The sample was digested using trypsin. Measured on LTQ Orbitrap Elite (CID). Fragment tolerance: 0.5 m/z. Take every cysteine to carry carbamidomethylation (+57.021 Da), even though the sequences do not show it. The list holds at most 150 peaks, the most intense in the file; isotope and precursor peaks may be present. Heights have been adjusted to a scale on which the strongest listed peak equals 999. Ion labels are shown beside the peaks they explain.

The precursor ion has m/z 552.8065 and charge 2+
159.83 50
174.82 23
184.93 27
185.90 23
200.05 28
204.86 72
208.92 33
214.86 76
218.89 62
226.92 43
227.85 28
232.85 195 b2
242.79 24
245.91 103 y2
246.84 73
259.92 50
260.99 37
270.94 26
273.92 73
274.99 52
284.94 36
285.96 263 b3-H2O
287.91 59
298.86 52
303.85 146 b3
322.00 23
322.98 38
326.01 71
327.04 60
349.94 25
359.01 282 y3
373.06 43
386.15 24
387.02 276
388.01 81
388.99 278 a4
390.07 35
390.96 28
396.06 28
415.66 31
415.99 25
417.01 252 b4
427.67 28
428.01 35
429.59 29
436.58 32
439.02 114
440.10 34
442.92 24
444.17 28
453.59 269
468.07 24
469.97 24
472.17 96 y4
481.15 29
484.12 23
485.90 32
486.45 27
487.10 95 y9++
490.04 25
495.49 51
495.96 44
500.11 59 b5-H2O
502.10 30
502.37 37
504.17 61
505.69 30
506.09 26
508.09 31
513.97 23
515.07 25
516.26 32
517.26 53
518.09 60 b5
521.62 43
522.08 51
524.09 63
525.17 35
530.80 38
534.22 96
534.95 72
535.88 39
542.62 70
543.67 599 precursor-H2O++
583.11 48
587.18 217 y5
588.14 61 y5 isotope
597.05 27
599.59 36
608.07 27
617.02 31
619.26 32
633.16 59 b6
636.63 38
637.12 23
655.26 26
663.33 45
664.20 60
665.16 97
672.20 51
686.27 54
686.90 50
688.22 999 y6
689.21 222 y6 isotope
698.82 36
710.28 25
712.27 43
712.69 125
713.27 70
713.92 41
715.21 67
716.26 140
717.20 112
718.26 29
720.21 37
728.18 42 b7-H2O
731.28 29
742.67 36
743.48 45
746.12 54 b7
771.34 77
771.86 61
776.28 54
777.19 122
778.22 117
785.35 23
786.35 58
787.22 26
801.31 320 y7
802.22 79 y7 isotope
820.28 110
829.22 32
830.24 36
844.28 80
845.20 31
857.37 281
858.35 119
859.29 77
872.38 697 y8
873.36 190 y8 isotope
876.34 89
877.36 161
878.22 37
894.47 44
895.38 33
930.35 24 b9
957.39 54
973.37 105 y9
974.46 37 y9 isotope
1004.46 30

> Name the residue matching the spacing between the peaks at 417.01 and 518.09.
Delta = 101.08; match: threonine (T) (residue mass 101.05).

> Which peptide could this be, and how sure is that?
MTAITDIIAR [confident]